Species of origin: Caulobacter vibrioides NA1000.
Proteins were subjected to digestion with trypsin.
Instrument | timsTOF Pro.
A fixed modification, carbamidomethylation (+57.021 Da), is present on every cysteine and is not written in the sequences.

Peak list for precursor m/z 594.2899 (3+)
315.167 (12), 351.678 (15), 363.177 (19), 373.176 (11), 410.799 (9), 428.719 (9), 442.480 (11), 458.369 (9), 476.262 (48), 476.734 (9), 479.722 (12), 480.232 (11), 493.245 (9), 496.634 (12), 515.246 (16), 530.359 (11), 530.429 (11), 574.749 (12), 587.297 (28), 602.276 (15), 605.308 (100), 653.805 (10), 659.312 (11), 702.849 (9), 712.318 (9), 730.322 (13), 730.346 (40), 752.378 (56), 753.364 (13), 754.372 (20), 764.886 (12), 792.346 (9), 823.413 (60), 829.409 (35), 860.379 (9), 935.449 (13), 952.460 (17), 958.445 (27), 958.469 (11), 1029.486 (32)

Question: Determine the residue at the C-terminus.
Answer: R, arginine.

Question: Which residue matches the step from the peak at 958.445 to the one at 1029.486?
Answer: The difference is 71.041, which corresponds to alanine (A), residue mass 71.037.

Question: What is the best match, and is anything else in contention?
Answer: AKDETGGAVEAFELMGR (very strong, 99%)

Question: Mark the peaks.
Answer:
y(3)+ 363.18
y(4)+ 476.26
y(5)+ 605.31
y(6)+ 752.38
y(7)+ 823.41
y(8)+ 952.46
y(8)++ 476.73
b(3)+ 315.17
b(6)+ 602.28
b(7)+ 659.31
b(8)+ 730.35
b(9)+ 829.41
b(10)+ 958.45
b(10)++ 479.72
b(11)+ 1029.49
b(11)++ 515.25
y(5)-H2O+ 587.30
b(8)-H2O+ 712.32

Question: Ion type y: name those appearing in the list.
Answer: y3, y4, y5, y6, y7 and y8.

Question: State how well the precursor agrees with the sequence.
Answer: The calculated value is m/z 594.2893, and the resulting error is +1.0 ppm.

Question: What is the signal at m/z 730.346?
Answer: At m/z 730.346 the ion is b(8)+, which denotes the first 8 residues (AKDETGGA), charge 1+.

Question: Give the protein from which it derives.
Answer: FAD/FMN-containing dehydrogenase (CCNA_03500, A0A0H3CD86), residues 242 to 258.